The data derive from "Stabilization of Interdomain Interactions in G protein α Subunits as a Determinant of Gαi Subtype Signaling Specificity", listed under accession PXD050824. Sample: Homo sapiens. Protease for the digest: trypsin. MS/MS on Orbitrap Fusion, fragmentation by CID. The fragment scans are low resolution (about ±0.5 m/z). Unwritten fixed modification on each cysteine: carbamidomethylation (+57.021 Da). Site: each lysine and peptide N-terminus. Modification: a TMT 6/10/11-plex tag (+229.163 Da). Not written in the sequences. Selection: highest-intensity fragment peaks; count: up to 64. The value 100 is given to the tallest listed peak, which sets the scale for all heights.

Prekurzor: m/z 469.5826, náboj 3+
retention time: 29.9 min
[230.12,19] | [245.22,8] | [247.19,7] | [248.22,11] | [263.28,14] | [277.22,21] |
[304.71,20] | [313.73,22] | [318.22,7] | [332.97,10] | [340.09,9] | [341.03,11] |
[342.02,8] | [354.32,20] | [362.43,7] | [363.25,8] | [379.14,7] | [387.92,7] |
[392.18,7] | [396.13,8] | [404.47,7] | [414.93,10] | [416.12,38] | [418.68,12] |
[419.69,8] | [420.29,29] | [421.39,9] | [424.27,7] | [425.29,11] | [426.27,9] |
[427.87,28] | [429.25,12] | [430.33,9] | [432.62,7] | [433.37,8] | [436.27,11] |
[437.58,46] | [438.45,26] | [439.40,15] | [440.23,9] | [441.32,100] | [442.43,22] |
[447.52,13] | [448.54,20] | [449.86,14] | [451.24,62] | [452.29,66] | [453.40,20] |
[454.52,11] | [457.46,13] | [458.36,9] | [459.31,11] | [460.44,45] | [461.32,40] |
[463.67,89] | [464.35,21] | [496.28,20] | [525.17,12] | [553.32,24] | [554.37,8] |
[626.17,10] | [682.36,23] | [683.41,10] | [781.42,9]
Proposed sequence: SAHTVEHGSPR
Estimated probability: 0.99
Molecular formula: C56[13C]4H96N19[15N]O19
Calculated mass: 1405.7265 Da
Explained intensity: 27%
Cleavages seen: 5 of 10
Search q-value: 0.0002
From protein: Scavenger receptor class F member 2 (SCARF2, Q96GP6)
Location: 710-720
Measured neutral mass: 1405.726 Da
Annotation: 263.28 -> b_3++, 277.22 -> y_5++, 313.73 -> b_4++, 363.25 -> b_5++, 416.12 -> y_4, 427.87 -> b_6++, 463.67 -> precursor-H2O+++, 496.28 -> b_7++, 525.17 -> b_8++ or b_3, 553.32 -> y_5, 554.37 -> y_5 isotope, 682.36 -> y_6, 683.41 -> y_6 isotope, 781.42 -> y_7